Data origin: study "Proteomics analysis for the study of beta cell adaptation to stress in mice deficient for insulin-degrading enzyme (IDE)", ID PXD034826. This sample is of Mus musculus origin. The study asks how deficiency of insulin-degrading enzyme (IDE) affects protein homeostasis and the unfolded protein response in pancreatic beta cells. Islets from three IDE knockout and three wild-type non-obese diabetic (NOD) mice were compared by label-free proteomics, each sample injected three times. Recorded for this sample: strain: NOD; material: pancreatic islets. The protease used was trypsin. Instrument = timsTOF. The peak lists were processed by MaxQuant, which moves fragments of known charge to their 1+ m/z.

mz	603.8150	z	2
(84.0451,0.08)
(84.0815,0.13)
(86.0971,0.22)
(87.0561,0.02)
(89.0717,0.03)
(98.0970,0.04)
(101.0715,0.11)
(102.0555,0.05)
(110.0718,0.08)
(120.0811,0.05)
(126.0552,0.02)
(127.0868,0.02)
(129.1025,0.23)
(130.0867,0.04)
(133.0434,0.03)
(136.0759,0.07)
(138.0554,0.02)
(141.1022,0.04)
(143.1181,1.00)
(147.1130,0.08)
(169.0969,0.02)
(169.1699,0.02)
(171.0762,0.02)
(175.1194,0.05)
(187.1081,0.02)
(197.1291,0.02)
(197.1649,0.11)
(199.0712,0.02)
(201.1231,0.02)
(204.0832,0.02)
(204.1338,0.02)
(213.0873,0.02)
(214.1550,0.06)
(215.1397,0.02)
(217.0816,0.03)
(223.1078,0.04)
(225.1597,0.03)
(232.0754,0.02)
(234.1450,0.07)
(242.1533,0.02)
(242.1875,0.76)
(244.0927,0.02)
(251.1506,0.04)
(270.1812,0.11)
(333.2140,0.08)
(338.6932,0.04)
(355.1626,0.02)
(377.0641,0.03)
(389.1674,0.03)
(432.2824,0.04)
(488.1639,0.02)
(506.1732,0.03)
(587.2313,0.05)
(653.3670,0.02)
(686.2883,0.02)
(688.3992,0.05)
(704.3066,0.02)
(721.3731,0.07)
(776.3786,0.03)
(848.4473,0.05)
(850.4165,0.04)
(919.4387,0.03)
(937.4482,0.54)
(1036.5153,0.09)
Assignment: [Carbamidomethyl]-LVSESSDVVSK
How sure: fairly high, 90%
PTMs: carbamidomethylation on the N-terminus
Chemical formula: C50H87N13O21
Monoisotopic mass: 1205.6139 Da
Backbone bonds with an ion: 8 of 10
Species: Mus musculus
Residues whose order the peaks leave open: S5-D7
Annotated peaks:
mz,ion
84.0451,imm. E-H2O
84.0815,imm. K-NH3
86.0971,imm. L/I
102.0555,imm. E
129.1025,y_1-H2O
130.0867,y_1-NH3
143.1181,a_1
147.1130,y_1
169.0969,int. VS-H2O
187.1081,int. VS
199.0712,int. SE-H2O
217.0816,int. SE
234.1450,y_2
242.1875,a_2
270.1812,b_2
333.2140,y_3
389.1674,int. SSDV
432.2824,y_4
721.3731,y_7
850.4165,y_8
919.4387,y_9-H2O
937.4482,y_9
1036.5153,y_10